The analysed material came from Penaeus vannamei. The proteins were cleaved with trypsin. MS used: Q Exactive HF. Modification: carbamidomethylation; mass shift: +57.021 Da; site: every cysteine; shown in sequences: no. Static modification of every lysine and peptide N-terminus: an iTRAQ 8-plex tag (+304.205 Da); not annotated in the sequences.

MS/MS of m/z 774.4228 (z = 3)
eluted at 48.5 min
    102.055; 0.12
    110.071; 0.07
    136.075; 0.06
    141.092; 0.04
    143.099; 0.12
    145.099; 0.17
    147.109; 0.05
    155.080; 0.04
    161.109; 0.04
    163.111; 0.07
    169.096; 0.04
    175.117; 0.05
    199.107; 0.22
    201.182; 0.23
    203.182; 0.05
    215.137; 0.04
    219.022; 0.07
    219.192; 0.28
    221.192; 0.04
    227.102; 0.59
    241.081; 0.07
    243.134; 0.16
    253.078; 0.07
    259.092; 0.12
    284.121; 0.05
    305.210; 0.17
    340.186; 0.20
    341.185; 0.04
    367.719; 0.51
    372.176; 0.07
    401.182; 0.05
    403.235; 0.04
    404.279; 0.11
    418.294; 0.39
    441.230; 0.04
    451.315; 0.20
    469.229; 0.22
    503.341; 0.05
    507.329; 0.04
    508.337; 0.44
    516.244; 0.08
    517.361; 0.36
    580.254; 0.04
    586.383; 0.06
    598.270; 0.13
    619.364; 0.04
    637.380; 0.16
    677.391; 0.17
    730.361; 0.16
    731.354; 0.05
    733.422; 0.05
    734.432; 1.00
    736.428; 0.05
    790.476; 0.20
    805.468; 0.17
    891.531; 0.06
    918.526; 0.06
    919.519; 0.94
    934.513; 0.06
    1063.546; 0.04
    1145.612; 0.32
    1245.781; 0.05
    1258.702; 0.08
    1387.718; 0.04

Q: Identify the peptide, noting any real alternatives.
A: LVCLEPELEEAPEGK
Estimated probability: 0.99

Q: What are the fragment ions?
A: 102.055 = imm(E) | 169.096 = int. AP | 199.107 = int. EP-CO | 215.137 = int. LE-CO | 227.102 = int. EP | 241.081 = int. EE-H2O | 243.134 = int. LE | 259.092 = int. EE | 284.121 = int. PEG | 305.210 = whole tag | 340.186 = int. LEP | 367.719 = y4^2 | 372.176 = int. ELE | 403.235 = y5^2 | 418.294 = b1 | 451.315 = y1 | 469.229 = int. LEPE | 508.337 = y2 | 517.361 = b2 | 598.270 = int. PELEE | 619.364 = y3-H2O | 637.380 = y3 | 677.391 = b3 | 734.432 = y4 | 790.476 = b4 | 805.468 = y5 | 919.519 = b5 | 934.513 = y6 | 1063.546 = y7 | 1145.612 = b7 | 1258.702 = b8 | 1387.718 = b9